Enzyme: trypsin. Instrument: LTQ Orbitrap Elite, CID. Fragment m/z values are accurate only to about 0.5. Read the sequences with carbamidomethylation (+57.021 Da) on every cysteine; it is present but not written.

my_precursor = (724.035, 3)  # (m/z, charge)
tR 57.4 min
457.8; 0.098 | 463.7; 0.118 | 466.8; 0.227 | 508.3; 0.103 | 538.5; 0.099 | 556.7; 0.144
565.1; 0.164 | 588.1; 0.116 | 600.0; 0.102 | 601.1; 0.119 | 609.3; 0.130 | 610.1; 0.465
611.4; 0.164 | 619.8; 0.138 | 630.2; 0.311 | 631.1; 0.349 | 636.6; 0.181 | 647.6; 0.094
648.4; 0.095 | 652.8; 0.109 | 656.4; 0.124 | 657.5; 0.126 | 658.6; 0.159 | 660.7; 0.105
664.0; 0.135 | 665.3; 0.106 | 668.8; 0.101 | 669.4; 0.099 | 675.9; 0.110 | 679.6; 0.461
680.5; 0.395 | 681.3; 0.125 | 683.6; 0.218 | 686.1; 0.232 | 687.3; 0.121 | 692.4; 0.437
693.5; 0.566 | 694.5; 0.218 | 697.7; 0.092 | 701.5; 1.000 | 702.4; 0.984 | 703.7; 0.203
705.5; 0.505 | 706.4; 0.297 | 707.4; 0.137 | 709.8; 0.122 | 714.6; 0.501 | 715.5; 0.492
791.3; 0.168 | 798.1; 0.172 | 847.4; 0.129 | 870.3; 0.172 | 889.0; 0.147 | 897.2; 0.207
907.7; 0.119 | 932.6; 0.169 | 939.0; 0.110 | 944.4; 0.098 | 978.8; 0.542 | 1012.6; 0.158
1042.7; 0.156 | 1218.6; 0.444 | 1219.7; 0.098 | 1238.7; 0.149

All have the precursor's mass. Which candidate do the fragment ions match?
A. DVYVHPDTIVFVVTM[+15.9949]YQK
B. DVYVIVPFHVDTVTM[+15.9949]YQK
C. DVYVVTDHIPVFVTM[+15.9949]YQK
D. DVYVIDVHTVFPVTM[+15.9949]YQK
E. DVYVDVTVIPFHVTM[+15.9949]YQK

C, i.e. DVYVVTDHIPVFVTM[+15.9949]YQK.

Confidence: high, 99%
Labelled peaks:
- y9++, 565.1
- b11++, 619.8
- y5 or y17+++, 686.1
- b12++, 693.5
- y13++, 798.1
- y14++, 847.4
- y15++, 897.2
- y7, 932.6
- y16++, 978.8
- b17++, 1012.6
- b9, 1042.7
- b11, 1238.7